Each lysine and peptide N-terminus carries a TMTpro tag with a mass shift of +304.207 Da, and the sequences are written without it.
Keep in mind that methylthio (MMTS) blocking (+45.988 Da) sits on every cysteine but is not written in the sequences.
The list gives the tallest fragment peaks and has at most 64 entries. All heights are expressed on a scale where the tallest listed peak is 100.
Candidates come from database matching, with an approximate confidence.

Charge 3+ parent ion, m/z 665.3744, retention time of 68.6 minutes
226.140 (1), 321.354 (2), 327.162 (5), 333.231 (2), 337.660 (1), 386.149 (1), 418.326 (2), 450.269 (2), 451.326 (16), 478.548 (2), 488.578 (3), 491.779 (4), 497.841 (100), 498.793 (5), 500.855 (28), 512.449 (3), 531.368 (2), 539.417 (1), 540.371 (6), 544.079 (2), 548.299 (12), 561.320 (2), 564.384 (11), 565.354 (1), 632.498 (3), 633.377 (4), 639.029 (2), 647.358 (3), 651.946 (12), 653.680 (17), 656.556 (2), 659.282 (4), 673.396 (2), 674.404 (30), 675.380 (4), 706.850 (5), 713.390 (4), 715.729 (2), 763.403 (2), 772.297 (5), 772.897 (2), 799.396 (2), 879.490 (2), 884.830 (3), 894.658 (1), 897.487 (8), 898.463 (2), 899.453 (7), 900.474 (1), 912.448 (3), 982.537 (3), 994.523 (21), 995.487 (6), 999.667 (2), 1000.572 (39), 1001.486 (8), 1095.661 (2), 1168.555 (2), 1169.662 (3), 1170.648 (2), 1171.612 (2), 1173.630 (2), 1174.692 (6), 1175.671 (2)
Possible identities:
1. QQLPQTPPSCLK 0.99
Chemical formula: C75[13C]14H150N18[15N]4O24S2; Calculated monoisotopic mass: 1993.0986 Da; Error: +1.4 ppm; Intensity explained: 35%; Bonds covered: 8 of 11; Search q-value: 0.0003; Measured neutral mass: 1993.101 Da
Fragment ions: 451.326 (y1), 564.384 (y2), 713.390 (y3), 897.487 (y5), 994.523 (y6), 548.299 (y7 2+), 561.320 (b2), 674.404 (b3), 1000.572 (b6), 879.490 (y5-H2O), 772.897 (y11-NH3 2+), 982.537 (b6-H2O), 327.162 (int PQT)

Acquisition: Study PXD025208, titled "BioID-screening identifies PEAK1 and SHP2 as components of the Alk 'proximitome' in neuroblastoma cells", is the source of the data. The sample originates from Homo sapiens. The sample: strain: neuroblastoma cell line expressing inducible ALK-BirA*; material: cells; extract: streptavidin pull-down of biotinylated proteins. Digestion: trypsin. Fragmentation was carried out by CID, with Orbitrap Fusion Lumos as the instrument.